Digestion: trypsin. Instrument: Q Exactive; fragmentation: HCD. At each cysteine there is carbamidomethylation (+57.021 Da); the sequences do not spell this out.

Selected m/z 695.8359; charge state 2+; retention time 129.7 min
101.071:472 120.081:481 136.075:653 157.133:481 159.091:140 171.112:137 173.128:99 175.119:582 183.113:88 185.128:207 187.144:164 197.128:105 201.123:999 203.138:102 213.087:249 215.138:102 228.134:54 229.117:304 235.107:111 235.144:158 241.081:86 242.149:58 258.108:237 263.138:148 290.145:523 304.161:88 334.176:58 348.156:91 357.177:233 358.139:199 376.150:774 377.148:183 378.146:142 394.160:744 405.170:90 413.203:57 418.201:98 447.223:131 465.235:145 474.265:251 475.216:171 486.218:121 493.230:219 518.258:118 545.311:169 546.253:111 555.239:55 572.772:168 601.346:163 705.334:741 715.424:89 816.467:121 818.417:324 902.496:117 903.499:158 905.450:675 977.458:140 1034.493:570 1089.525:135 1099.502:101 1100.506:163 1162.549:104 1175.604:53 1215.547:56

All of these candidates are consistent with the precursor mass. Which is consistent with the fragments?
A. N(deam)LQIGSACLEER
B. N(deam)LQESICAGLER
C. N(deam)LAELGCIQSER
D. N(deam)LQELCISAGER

Selected: B, N(deam)LQESICAGLER.

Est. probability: 0.98
Peak annotations:
m/z 101.071: imm Q
m/z 175.119: y1
m/z 201.123: a2
m/z 229.117: b2
m/z 242.149: internal-AGL
m/z 304.161: y2
m/z 357.177: b3
m/z 474.265: y4
m/z 486.218: b4
m/z 555.239: b5-H2O
m/z 572.772: y10-H2O++
m/z 705.334: y6
m/z 818.417: y7
m/z 905.450: y8
m/z 1034.493: y9
m/z 1162.549: y10